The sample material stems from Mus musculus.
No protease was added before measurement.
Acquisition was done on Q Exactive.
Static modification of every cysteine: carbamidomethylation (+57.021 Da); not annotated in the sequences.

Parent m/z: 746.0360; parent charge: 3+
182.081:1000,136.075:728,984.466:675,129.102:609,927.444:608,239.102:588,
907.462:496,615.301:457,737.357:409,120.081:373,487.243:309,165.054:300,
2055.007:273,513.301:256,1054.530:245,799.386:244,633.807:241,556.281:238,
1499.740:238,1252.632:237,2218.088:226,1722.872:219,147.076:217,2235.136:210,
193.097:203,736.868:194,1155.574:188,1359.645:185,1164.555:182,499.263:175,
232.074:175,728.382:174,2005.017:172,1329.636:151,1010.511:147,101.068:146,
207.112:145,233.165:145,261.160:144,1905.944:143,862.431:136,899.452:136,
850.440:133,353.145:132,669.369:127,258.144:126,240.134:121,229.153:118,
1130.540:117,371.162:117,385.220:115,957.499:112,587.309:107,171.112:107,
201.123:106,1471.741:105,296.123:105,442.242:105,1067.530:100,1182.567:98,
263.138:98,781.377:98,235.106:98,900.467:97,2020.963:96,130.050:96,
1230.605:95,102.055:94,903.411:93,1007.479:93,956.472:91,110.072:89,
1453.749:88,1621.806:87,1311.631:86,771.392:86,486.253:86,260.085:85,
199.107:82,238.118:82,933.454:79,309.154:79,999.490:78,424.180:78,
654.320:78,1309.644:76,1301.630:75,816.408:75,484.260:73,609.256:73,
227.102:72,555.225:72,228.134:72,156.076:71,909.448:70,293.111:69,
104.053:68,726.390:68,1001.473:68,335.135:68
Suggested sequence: ACVRQPSQGPTFGIKGGAAGGGY (0.99)
Precursor mass error: +0.3 ppm | Backbone bonds with an ion: 18 of 22 | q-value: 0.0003 | Taxon: Mus musculus
Assigned peaks: {"imm F": 120.081, "imm Y": 136.075, "int. GI": 171.112, "y1": 182.081, "int. PT": 199.107, "b2": 232.074, "y2": 239.102, "y3": 296.123, "y4-H2O": 335.135, "y4": 353.145, "y5": 424.180, "b4": 487.243, "a5": 587.309, "y8": 609.256, "b5": 615.301, "y9": 737.357, "a7": 771.392, "b7-H2O": 781.377, "b7": 799.386, "y10": 850.440, "b17-H2O^2": 862.431, "a8": 899.452, "y11": 907.462, "b8": 927.444, "a9": 956.472, "b9": 984.466, "b21^2": 999.490, "y12": 1054.530, "y13": 1155.574, "b11-H2O": 1164.555, "b11": 1182.567, "y14": 1252.632, "y15": 1309.644, "b12-H2O": 1311.631, "b12": 1329.636, "a14": 1471.741, "b14": 1499.740, "y18": 1621.806, "y20": 1905.944, "y21": 2005.017, "b22": 2055.007}